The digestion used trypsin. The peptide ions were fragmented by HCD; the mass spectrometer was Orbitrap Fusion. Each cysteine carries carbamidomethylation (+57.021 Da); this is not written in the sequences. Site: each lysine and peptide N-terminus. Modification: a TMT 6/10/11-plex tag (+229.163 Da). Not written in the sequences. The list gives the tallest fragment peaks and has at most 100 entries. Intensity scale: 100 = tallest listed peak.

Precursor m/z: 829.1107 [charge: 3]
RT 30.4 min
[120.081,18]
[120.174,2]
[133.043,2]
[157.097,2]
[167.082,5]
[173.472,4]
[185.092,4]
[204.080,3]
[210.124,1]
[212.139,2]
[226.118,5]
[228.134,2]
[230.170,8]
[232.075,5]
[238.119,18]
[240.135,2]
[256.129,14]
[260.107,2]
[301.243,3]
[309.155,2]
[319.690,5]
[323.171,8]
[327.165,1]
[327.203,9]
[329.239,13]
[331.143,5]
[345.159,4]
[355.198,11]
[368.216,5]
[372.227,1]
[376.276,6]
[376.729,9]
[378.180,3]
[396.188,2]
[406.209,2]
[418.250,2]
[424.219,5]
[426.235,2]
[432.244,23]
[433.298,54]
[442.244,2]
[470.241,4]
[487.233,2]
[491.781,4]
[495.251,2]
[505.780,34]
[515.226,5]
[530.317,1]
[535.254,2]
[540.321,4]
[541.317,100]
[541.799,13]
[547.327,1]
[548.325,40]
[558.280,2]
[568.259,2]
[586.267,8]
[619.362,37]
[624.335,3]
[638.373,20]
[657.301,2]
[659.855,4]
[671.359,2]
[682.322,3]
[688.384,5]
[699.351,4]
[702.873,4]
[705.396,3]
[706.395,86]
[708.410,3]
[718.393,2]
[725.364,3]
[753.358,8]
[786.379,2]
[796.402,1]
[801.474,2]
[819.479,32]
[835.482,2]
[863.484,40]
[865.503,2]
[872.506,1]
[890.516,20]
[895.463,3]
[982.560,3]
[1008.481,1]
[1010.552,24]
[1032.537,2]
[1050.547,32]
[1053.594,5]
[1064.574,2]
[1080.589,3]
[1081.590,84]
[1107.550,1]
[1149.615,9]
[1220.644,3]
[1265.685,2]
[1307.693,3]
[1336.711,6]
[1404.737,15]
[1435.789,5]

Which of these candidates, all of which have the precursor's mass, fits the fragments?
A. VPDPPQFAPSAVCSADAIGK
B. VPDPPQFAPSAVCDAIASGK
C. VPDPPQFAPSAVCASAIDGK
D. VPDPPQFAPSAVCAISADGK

It's D: VPDPPQFAPSAVCAISADGK.

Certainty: 0.99
Peak labels:
b3 541.317
y5 706.395
b8 1081.590
y2 433.298
y3 548.325
b6 863.484
y4 619.362
y8 1050.547
y6 819.479
b7 1010.552
b4 638.373
y7 890.516
imm(F) 120.081
internal-APS-H2O 238.119
y12 1404.737
internal-APS 256.129
b1 329.239
internal-PSAV 355.198
y9 1149.615
internal-PPQ 323.171
cleaved tag 230.170
internal-PSAVCA 586.267
y1 376.276
b11 1336.711
internal-PQ 226.118
internal-CA 232.075
b12 1435.789
internal-PS-H2O 167.082
internal-PSAVC 515.226
y5-H2O 688.384
internal-AVC 331.143
a8 1053.594
internal-PPQF 470.241
y12++ 702.873
internal-PS 185.092
internal-CAI 345.159
internal-CA-CO 204.080
a1 301.243
internal-PDPPQF 682.322
a7 982.560
y10 1220.644
y11 1307.693
b10 1265.685
internal-PDPPQ 535.254
imm(C(cam)) 133.043
internal-VC 260.107
y8-H2O 1032.537
y6-H2O 801.474
internal-PS-CO 157.097
y7-H2O 872.506
y3-H2O 530.317
internal-APSA 327.165